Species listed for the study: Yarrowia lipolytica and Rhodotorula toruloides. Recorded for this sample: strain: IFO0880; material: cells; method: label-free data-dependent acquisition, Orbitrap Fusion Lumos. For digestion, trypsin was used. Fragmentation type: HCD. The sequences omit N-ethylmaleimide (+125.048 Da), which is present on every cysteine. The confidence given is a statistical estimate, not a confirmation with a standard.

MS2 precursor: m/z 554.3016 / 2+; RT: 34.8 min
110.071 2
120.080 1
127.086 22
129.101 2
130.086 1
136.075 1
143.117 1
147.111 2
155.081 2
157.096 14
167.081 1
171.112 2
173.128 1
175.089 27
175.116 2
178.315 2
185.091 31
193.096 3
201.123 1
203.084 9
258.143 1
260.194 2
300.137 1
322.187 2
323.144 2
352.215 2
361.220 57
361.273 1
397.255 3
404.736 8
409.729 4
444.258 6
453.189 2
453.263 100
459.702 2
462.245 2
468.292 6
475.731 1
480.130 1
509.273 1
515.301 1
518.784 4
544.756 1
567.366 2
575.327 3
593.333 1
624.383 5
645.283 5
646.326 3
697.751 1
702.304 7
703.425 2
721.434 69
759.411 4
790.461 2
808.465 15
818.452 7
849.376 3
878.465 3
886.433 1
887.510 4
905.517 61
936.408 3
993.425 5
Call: AMPSPGVAHLK
How sure: 0.99
Also possible: -
Elemental formula: C49H82N14O13S | Monoisotopic mass: 1106.5906 Da | Precursor error: -1.8 ppm | Bonds covered: 10 of 10 | Precursor neutral mass: 1106.589 Da
What each peak is: 110.071: H immonium, 127.086: internal PG-CO, 129.101: y1-H2O, 130.086: y1-NH3, 143.117: internal VA-CO, 147.111: y1, 155.081: internal PG, 157.096: internal GV, 167.081: internal PS-H2O, 171.112: internal VA, 175.089: a2, 185.091: internal PS, 203.084: b2, 260.194: y2, 300.137: b3, 322.187: internal AHL, 361.220: y7²⁺, 397.255: y3, 404.736: y8²⁺, 444.258: y9-H2O²⁺, 453.263: y9²⁺, 462.245: internal PGVAH, 468.292: y4, 509.273: internal PSPGVA, 518.784: y10²⁺, 567.366: y5, 575.327: internal PGVAHL, 624.383: y6, 721.434: y7, 790.461: y8-H2O, 808.465: y8, 887.510: y9-H2O, 905.517: y9